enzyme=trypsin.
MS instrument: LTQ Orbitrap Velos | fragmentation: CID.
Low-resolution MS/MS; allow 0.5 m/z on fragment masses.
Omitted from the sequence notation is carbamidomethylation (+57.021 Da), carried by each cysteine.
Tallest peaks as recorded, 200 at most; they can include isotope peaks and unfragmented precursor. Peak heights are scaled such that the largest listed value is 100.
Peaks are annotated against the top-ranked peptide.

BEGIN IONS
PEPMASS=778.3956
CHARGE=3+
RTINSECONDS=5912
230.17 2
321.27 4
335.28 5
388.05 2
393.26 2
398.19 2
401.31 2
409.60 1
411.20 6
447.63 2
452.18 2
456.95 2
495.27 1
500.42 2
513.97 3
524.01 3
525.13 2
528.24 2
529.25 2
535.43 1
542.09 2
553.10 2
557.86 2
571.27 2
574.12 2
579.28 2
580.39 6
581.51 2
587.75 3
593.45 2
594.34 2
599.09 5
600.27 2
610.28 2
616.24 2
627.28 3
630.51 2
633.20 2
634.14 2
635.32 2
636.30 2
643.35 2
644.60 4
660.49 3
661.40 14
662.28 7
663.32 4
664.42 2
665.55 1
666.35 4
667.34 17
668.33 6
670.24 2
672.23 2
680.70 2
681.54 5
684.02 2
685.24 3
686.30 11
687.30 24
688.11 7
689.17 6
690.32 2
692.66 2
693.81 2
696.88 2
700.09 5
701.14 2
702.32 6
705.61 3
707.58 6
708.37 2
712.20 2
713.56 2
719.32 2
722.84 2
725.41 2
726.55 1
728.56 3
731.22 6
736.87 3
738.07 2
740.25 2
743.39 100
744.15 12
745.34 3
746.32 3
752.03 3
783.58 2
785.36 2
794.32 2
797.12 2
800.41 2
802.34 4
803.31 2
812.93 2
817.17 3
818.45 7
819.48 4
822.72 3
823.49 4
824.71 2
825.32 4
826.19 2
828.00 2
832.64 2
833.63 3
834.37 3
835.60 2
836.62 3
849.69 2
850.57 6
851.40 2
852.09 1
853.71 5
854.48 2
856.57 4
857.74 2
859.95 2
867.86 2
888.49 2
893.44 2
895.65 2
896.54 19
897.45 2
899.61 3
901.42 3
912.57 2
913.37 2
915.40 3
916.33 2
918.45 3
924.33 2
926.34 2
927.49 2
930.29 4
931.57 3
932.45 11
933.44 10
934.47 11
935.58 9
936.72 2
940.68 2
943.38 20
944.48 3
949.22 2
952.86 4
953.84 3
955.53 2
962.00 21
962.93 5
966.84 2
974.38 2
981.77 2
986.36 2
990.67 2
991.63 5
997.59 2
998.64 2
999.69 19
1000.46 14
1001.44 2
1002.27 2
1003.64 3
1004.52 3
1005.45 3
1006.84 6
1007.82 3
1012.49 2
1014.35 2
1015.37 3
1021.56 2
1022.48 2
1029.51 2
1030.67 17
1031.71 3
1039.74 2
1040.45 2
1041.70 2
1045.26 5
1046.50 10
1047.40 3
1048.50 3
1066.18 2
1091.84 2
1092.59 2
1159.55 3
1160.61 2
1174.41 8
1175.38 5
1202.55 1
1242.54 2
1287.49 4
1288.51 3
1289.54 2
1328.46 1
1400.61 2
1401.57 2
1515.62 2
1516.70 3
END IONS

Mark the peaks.
b3 at 411.20, b16 3+ at 667.34, y6 at 686.30, y17 3+ at 687.30, y12 2+ at 702.32, y7-H2O at 800.41, b6 at 802.34, b6 M+1 at 803.31, y7 at 818.45, y7 M+1 at 819.48, y15 2+ at 896.54, y8-H2O at 915.40, y8-H2O M+1 at 916.33, b7 at 930.29, y8 at 933.44, y16 2+ at 962.00, b16 2+ at 999.69, y17 2+ at 1030.67, y9 at 1046.50, y9 M+1 at 1047.40, y10 at 1159.55, y10 M+1 at 1160.61, b9 at 1174.41, b9 M+1 at 1175.38, b10 at 1287.49, b10 M+1 at 1288.51, b12 at 1515.62

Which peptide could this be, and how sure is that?
#1 CLHMFLQDEIIDK(+4.03)SYTPSK(+4.03) - firm

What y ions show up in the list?
y6, y7, y8, y9, y10, y12, y15, y16 and y17.

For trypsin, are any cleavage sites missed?
No site was missed.

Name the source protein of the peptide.
Sorting nexin-3 (SNX3, O60493), residues 140 to 158.